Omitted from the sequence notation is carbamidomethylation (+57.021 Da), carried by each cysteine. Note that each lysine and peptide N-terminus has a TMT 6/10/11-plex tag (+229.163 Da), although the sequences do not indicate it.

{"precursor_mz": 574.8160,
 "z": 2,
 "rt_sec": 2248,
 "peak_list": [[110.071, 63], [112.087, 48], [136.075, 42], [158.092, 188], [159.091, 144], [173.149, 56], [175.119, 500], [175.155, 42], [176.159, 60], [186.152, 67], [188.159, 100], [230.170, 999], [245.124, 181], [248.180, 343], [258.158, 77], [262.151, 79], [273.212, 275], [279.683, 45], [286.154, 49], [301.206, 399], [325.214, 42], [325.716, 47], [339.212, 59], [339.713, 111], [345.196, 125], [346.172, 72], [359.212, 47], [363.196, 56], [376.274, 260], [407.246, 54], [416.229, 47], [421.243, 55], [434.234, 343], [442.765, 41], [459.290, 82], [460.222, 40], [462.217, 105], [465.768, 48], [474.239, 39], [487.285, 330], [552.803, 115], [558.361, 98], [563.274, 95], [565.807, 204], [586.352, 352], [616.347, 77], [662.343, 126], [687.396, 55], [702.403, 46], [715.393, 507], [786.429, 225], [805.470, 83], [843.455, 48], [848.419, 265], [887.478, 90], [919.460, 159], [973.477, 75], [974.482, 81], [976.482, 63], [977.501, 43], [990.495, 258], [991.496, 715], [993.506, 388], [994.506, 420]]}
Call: AWVEATSR
Conf.: 99%
Mods: only the fixed ones; Calculated monoisotopic mass: 1147.6189 Da; Matched intensity: 57%; Bond coverage: 7 of 7; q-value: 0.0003; Protein: DNA topoisomerase 3-beta-1 (Top3b, Q9Z321); Location: 283-290; Termini: one end was not made by the enzyme
Ions assigned:
- Imm-R-NH3, 112.087
- y1-NH3, 158.092
- Imm-W, 159.091
- y1, 175.119
- whole tag, 230.170
- y2-NH3, 245.124
- int. WV-CO, 258.158
- y2, 262.151
- a1, 273.212
- int. WV, 286.154
- b1, 301.206
- y3-NH3, 346.172
- y3, 363.196
- y4-H2O, 416.229
- y4, 434.234
- a2, 459.290
- b2, 487.285
- a3, 558.361
- y5, 563.274
- precursor-H2O²⁺, 565.807
- b3, 586.352
- y6, 662.343
- a4, 687.396
- b4, 715.393
- b5, 786.429
- y7, 848.419
- b6, 887.478

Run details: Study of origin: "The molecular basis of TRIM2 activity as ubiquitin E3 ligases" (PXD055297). Organisms in this study: Homo sapiens and Mus musculus. Sample conditions: method: TMT isobaric labelling, high pH reversed-phase fractionation, nanoLC-MS/MS DDA; fraction: fraction 11. Enzyme: trypsin. For these spectra the fragmentation method was HCD.